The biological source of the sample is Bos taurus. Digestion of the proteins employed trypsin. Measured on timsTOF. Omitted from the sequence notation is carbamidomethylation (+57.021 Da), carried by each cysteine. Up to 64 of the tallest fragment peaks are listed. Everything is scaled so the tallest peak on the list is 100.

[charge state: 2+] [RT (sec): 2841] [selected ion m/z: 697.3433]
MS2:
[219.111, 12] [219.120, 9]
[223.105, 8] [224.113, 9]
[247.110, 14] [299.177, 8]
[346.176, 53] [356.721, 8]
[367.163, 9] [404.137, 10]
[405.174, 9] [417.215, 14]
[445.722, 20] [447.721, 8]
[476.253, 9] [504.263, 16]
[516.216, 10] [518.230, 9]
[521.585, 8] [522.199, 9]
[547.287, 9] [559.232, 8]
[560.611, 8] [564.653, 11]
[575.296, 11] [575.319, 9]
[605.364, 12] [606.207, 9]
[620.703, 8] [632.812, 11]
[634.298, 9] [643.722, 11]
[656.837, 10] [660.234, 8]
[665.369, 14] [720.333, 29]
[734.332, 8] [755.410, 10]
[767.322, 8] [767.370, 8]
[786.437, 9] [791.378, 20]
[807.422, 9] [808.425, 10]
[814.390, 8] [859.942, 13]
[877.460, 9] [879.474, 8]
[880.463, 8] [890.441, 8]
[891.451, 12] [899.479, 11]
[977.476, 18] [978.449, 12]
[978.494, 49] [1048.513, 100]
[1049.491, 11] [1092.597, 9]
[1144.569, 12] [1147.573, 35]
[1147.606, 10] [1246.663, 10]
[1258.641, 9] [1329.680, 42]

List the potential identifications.
M(ox)VVASVASELEDK
Assignment confidence: very strong, 99%

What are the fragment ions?
y10+ = 1048.513; b3+ = 346.176; y11+ = 1147.573; y6+ = 720.333; y7+ = 791.378; y8++ = 445.722; y9+ = 977.476; y4+ = 504.263; b2+ = 247.110; b4+ = 417.215; y12+ = 1246.663; a2+ = 219.120; b9+ = 890.441

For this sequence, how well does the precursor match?
The error is -6.2 ppm relative to the theoretical m/z of 697.3476.

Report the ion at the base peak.
m/z 1048.513: y10+, the last 10 residues (ASVASELEDK), charge 1+.